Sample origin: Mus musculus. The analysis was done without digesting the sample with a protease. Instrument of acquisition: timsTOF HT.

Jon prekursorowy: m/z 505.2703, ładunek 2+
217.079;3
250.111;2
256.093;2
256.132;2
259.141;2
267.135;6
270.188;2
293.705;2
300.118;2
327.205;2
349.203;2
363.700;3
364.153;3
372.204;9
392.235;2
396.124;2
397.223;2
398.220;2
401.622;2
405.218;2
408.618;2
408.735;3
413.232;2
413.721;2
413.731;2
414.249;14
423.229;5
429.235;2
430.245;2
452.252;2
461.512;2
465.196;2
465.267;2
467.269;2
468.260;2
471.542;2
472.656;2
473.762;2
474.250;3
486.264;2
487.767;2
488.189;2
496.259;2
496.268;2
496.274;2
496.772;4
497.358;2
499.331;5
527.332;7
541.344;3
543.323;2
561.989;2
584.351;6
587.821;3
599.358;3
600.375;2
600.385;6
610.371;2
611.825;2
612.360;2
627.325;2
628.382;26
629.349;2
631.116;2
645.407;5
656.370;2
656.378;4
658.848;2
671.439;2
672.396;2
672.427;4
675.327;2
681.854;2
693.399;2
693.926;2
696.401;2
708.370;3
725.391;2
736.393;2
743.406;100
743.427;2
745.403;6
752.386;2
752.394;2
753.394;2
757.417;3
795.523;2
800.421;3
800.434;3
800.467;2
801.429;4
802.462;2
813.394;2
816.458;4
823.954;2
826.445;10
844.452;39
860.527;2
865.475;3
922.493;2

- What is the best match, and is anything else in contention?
  SGLRLTDTF
Estimated confidence: secure

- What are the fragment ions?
  267.135 y2; 363.700 b7-NH3(2+); 364.153 y3-H2O; 372.204 b7(2+); 397.223 b4-NH3; 413.721 b8-H2O(2+); 414.249 b4; 465.196 y4-H2O; 486.264 internal RLTD; 496.268 precursor-H2O(2+); 527.332 b5; 600.385 a6; 610.371 b6-H2O; 628.382 b6; 725.391 b7-H2O; 743.406 b7; 752.394 y6; 816.458 a8; 826.445 b8-H2O; 844.452 b8; 865.475 y7; 922.493 y8

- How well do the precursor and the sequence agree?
  Expected m/z 505.2693; deviation +2.0 ppm.

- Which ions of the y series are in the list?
  y2, y6, y7 and y8.

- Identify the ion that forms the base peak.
  Identity of m/z 743.406: b7 - the first 7 residues (SGLRLTD), charge 1+.